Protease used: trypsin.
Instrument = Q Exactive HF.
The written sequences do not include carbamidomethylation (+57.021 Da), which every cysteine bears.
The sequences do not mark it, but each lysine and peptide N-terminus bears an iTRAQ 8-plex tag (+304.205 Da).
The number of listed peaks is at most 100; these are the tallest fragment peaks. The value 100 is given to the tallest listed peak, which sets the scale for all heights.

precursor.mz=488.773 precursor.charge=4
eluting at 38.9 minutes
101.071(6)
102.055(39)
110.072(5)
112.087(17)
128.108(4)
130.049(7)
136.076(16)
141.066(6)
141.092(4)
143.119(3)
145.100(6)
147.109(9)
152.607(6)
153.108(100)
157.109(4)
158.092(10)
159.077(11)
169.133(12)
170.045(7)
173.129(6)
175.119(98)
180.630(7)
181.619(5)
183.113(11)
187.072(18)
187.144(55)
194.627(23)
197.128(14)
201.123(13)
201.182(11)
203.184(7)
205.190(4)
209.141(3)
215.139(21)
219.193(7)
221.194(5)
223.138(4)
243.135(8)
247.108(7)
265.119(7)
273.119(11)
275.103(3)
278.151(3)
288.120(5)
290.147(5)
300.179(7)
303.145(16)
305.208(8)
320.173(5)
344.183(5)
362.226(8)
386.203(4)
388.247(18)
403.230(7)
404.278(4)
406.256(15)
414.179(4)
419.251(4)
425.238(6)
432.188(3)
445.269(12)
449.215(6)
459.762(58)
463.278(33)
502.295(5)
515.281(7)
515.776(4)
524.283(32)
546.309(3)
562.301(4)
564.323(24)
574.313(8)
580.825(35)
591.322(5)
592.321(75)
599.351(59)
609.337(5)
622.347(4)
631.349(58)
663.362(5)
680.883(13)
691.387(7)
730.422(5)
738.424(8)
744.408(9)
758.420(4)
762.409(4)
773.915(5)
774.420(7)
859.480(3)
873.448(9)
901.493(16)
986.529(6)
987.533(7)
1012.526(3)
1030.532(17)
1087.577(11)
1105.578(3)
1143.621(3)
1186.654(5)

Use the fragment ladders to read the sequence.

The uncharged mass of the precursor at m/z 488.773 (4+) is 1951.063 Da.

y fragments, read from the C-terminus, starting with one water and one proton (19.018):
y1 175.119: +156.101 = R
y2 290.147: +115.028 = D
y3 403.230: +113.083 = L/I
y4 502.295: +99.065 = V
y5 599.351: +97.056 = P
From the last y ion to the intact peptide (MH+): 1352.72 = residues left unassigned

Take a proton (1.007) as the start and read the b series from the N-terminus:
b1 406.256: +405.249 = T with the terminal +304.21
b2 463.278: +57.022 = G
b3 592.321: +129.043 = E
b4 691.387: +99.066 = V

Given the precursor mass, the b ion at 691.387 and the y ion at 599.351 break bonds that are 662.34 apart: residues left unassigned

Combined: TGEV[662.34]PVLDR. These steps give only the mass of each gap. Mass does not tell L from I, so L stands for either.

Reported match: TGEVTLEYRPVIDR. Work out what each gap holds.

TLEYR accounts for the 662.34 gap (calc. 662.339).
Calculated mass 1951.068 Da; observed 1951.063 Da.

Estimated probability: 0.99
What each peak is: 175.119 (y1); 290.147 (y2); 403.230 (y3); 502.295 (y4); 599.351 (y5); 300.179 (y5(2+)); 459.762 (y7(2+)); 524.283 (y8(2+)); 580.825 (y9(2+)); 631.349 (y10(2+)); 680.883 (y11(2+)); 773.915 (y13(2+)); 406.256 (b1); 463.278 (b2); 592.321 (b3); 691.387 (b4); 157.109 (y1-18); 158.092 (y1-17); 273.119 (y2-17); 386.203 (y3-17); 738.424 (y6-17); 901.493 (y7-17); 1030.532 (y8-17); 515.281 (y8-18(2+)); 1143.621 (y9-17); 622.347 (y10-18(2+)); 445.269 (b2-18); 574.313 (b3-18); 564.323 (a3); 159.077 (internal GE-28); 169.133 (internal PV-28); 173.129 (internal VT-28); 183.113 (internal VT-18); 187.072 (internal GE); 187.144 (internal TL-28); 197.128 (internal PV); 201.123 (internal VT); 215.139 (internal TL); 243.135 (internal LE); 320.173 (internal YR); 344.183 (internal TLE); 425.238 (internal PVID); 449.215 (internal EYR); 562.301 (internal LEYR); 102.055 (imm E); 112.087 (imm R-17); 136.076 (imm Y); 774.420 (y13(2+) iso1)